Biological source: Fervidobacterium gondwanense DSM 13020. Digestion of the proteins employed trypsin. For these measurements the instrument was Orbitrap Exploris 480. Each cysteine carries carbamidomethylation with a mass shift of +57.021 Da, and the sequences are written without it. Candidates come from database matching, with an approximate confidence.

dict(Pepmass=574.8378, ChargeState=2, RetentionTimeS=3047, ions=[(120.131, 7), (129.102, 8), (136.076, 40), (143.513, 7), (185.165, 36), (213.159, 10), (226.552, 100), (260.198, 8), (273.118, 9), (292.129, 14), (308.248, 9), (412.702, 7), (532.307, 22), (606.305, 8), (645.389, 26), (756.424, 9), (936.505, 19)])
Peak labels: 260.20 y2, 532.31 y5, 645.39 y6, 936.51 y8, 213.16 b2, 129.10 y1-H2O, 756.42 y7-NH3, 185.17 a2, 273.12 SGQ internal, 292.13 YQ internal, 136.08 Imm-Y
Shortlist:
#1 VLYQLSGQIK (very likely, 90%)
Molecular formula: C53H89N13O15 | Monoisotopic mass: 1147.6601 Da | Mass error: +0.8 ppm | Explained intensity: 59% | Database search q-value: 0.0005 | Protein match: pullulanase (SAMN02745226_01918, A0A1M7TEW2) | Protein positions: 819-828 | Organism: Fervidobacterium gondwanense | Observed mass: 1147.661 Da